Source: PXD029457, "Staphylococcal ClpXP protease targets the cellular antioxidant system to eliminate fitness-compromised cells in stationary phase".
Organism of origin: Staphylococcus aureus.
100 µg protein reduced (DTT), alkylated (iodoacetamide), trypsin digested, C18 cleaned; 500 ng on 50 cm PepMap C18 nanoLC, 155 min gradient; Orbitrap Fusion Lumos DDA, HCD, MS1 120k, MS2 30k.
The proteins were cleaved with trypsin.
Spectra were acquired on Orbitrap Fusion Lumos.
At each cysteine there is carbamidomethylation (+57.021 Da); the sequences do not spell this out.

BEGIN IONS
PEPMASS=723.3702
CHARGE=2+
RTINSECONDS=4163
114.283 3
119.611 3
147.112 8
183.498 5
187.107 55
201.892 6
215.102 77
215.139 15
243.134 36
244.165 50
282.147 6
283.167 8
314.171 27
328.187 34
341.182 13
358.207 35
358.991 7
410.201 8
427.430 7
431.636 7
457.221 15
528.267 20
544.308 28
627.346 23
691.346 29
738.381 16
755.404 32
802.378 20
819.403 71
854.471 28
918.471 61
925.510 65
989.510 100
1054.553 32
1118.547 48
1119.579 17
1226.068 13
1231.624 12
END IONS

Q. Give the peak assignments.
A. 147.112 y1+, 244.165 y2+, 358.207 y3+, 544.308 y5+, 691.346 y6+, 819.403 y7+, 410.201 y7++, 918.471 y8+, 989.510 y9+, 1118.547 y10+, 1231.624 y11+, 215.102 b2+, 328.187 b3+, 528.267 b5+, 341.182 y3-NH3+, 627.346 y6-CH4SO+, 755.404 y7-CH4SO+, 802.378 y7-NH3+, 854.471 y8-CH4SO+, 925.510 y9-CH4SO+, 1054.553 y10-CH4SO+, 187.107 a2+, 215.139 int LE-CO, 243.134 int LE, 314.171 int LEA

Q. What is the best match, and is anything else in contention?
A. DVLEAVQM(ox)SVNPK
Chance of being right: 0.99
Other contenders: none found

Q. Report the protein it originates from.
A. Flotillin-like protein FloA (floA, Q99TS3), residues 117 to 129.

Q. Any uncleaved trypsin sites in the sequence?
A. Count: 0.